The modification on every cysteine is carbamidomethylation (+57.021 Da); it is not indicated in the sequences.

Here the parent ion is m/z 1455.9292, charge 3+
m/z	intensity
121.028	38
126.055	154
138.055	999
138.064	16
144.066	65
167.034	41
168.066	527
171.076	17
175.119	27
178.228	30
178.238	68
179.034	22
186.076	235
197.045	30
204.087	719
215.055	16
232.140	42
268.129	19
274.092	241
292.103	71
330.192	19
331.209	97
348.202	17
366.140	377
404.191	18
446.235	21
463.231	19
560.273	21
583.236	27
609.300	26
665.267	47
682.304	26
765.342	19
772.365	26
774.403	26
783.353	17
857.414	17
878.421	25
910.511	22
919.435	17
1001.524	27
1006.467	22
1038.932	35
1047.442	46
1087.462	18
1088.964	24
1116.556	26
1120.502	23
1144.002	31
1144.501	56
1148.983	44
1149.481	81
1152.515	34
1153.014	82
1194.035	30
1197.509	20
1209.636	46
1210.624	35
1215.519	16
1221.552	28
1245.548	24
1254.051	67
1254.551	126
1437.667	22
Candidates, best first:
* LPHDCFQNATNSFYYDVGR, glycosylated (about 2061 Da of glycan, composition uncertain), taking the precursor as the M+1 isotope peak 90%
Identified fragments:
m/z 175.119: y1
m/z 232.140: y2
m/z 331.209: y3
m/z 446.235: y4
m/z 609.300: y5
m/z 772.365: y6
m/z 919.435: y7
m/z 1006.467: y8
m/z 1120.502: y9
m/z 1221.552: y10
m/z 1047.442: y17(2+)
m/z 348.202: b3
m/z 463.231: b4
m/z 1038.932: y17-NH3(2+)
m/z 1087.462: y18-NH3(2+)
m/z 330.192: b3-H2O
m/z 138.055: HexNAc fragment oxonium
m/z 144.066: HexNAc fragment oxonium
m/z 168.066: HexNAc-2H2O oxonium
m/z 186.076: HexNAc-H2O oxonium
m/z 204.087: HexNAc oxonium
m/z 366.140: HexHexNAc oxonium
m/z 1152.515: Y0(2+)
m/z 1254.051: Y1(2+)
m/z 1153.014: Y0(2+) iso1
m/z 1254.551: Y1(2+) iso1

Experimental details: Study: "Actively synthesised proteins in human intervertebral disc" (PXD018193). Species of origin: Homo sapiens. Recorded for this sample: material: nucleus pulposus; treatment: ex vivo explant culture with heavy arginine and lysine in hypoxia (1% oxygen); time: 7 days; medium: arginine- and lysine-free alpha-MEM with 10% dialysed FBS, Arg6 and Lys4. Protease for the digest: trypsin. How were the spectra acquired? On Orbitrap Fusion Lumos, using HCD.